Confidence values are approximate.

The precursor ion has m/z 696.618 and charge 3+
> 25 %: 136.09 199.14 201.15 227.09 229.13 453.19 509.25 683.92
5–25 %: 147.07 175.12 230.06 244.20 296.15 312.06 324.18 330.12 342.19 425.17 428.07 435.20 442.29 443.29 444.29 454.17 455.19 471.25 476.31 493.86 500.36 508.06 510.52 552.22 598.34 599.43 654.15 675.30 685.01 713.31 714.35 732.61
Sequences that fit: unassigned
Precursor neutral mass: 2086.832 Da

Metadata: Origin (species): Mus musculus. Spectrometer: Orbitrap Fusion Lumos. Fragments were measured at unit resolution, so match them within 0.5 m/z.